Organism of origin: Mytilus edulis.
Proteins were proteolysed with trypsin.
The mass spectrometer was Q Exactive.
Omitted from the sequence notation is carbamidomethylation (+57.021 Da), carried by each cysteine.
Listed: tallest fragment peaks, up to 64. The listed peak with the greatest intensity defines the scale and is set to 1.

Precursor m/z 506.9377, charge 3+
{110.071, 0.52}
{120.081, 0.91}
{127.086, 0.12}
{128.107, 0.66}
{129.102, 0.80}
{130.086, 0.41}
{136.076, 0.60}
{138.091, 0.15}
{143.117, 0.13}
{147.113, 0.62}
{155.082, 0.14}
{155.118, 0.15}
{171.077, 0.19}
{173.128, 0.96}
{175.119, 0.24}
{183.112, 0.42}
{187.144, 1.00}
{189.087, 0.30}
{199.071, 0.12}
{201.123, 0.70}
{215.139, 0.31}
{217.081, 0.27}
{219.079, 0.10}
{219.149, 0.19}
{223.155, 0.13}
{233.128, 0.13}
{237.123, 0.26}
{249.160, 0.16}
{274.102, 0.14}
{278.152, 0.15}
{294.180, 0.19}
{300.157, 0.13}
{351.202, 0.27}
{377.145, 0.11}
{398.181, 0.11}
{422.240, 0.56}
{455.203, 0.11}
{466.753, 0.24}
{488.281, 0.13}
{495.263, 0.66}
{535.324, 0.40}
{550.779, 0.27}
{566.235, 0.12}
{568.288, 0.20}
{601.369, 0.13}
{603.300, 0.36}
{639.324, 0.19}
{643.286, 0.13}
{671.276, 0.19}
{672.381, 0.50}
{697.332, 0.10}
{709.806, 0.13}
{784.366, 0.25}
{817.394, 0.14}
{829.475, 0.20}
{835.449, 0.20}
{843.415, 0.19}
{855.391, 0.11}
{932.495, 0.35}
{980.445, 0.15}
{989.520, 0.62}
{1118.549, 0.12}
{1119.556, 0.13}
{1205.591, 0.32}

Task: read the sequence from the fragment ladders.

The precursor is at m/z 506.9377, its charge is 3+, and its neutral mass is 1517.791 Da.

We read the y series from the C-terminus, starting from water plus a proton (19.018):
y1 147.113: +128.095 = K
y2 294.180: +147.067 = F
y3 351.202: +57.022 = G
y4 422.240: +71.038 = A
y5 535.324: +113.084 = L/I
y6 672.381: +137.057 = H
y7 835.449: +163.068 = Y
y8 932.495: +97.046 = P
y9 989.520: +57.025 = G
y11 1205.591: +216.071 = a gap, perhaps D + T, or E + S
How far from the last y ion to MH+? 313.21 = an unread stretch

From these steps alone: {313.21}{216.071}GPYHLAGFK. Mass does not tell L from I, so L stands for either.

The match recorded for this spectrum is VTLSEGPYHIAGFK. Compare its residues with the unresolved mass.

VTL accounts for the 313.21 gap (calc. 313.200).
SE accounts for the 216.071 gap (calc. 216.075).
Whole peptide: calculated 1517.788 Da, measured 1517.791.

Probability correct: 99%
Peak identities: 147.113 (y1), 294.180 (y2), 351.202 (y3), 422.240 (y4), 535.324 (y5), 672.381 (y6), 835.449 (y7), 932.495 (y8), 466.753 (y8^2), 989.520 (y9), 495.263 (y9^2), 1205.591 (y11), 603.300 (y11^2), 201.123 (b2), 129.102 (y1-18), 130.086 (y1-17), 550.779 (y10-18^2), 183.112 (b2-18), 173.128 (a2), 127.086 (int. GP-28), 155.082 (int. GP), 187.144 (int. TL-28), 189.087 (int. SE-28), 199.071 (int. SE-18), 215.139 (int. TL), 217.081 (int. SE), 274.102 (int. SEG), 398.181 (int. PYH), 455.203 (int. GPYH), 639.324 (int. PYHIAG), 110.071 (Imm-H), 120.081 (Imm-F), 136.076 (Imm-Y)